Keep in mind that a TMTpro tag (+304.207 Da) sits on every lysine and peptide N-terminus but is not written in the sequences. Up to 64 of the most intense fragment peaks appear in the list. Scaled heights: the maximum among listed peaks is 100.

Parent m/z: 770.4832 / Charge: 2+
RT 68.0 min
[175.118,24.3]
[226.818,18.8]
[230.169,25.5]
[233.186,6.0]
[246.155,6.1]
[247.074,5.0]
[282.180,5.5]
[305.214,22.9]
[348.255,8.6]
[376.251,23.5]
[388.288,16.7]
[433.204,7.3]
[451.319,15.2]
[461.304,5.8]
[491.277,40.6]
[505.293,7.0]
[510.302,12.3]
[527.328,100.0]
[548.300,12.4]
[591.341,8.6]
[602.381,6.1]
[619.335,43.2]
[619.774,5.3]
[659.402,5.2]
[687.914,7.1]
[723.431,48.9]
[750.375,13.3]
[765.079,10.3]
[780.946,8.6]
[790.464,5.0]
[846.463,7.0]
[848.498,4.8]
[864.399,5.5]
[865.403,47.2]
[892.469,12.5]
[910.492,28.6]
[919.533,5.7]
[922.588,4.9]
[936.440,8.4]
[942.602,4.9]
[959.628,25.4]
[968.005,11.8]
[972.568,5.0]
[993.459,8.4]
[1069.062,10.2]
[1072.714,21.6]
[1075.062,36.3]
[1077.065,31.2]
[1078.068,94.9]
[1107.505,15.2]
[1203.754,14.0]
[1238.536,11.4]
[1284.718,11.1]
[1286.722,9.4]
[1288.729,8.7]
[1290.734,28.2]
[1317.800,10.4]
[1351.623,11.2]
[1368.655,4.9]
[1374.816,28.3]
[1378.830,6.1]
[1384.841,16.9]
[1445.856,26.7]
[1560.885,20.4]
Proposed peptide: AEITASLVK 0.90
Calculated monoisotopic mass: 1538.9529 Da | Bonds covered: 5 of 8 | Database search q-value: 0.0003
Marked peaks: [(305.214, "tag ion"), (348.255, "a1"), (376.251, "b1"), (451.319, "y1"), (505.293, "b2"), (790.464, "b5"), (922.588, "y6"), (972.568, "b7-H2O")]
Likely co-fragmented peptide: ADGAMDAGNMLKPALAR, 3+, precursor 770.76. Ions: y1 175.118, y2 246.155, b2 491.277, y5 527.328, b3 548.300, b4 619.335, b5 750.375, b6 865.403, b7 936.440, y6 959.628, b8 993.459, y7 1072.714, b9 1107.505, y8 1203.754, b10 1238.536, y9 1317.800, b11 1351.623, y10 1374.816, y11 1445.856, y12 1560.885

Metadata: Protein cleavage by trypsin. The peptides were measured on Orbitrap Fusion Lumos.